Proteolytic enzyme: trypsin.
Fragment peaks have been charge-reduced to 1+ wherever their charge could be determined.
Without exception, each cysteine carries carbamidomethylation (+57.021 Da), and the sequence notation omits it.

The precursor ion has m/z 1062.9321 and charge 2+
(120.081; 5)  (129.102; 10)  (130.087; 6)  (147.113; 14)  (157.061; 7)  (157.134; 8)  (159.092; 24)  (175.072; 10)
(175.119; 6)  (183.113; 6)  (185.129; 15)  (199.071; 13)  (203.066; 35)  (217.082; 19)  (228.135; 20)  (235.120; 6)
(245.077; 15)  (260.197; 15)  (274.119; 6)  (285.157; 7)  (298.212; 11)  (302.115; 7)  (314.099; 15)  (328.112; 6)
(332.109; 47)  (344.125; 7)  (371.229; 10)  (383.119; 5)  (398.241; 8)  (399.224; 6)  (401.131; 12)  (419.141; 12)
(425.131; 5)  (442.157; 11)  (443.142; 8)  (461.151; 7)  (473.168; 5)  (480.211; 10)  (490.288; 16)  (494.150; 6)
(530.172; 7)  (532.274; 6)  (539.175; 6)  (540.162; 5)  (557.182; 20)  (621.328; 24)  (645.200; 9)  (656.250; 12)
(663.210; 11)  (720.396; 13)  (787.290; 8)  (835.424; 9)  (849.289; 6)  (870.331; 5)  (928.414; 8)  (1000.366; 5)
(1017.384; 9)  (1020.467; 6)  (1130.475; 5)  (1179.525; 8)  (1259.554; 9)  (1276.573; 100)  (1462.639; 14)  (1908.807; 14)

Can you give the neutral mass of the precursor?
2123.850 Da, which is the difference m/z − 1.00728 multiplied by 2.

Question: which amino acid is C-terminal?
K (lysine).

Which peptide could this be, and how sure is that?
SDESEDWPDNDDVMTEIK, probability 0.99

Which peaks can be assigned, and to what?
147.113 y1 | 260.197 y2 | 490.288 y4 | 621.328 y5 | 720.396 y6 | 835.424 y7 | 1179.525 y10 | 1276.573 y11 | 203.066 b2 | 332.109 b3 | 419.141 b4 | 663.210 b6 | 849.289 b7 | 129.102 y1-H2O | 130.087 y1-NH3 | 371.229 y3-H2O | 1259.554 y11-NH3 | 314.099 b3-H2O | 401.131 b4-H2O | 530.172 b5-H2O | 645.200 b6-H2O | 175.072 a2 | 199.071 internal-ES-H2O | 217.082 internal-ES | 245.077 internal-DE | 274.119 internal-DW-CO | 302.115 internal-DW | 442.157 internal-PDND | 461.151 internal-DESE | 557.182 internal-PDNDD | 656.250 internal-PDNDDV | 159.092 imm(W)

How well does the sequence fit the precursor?
The computed m/z is 1062.9311; the error is therefore +0.9 ppm.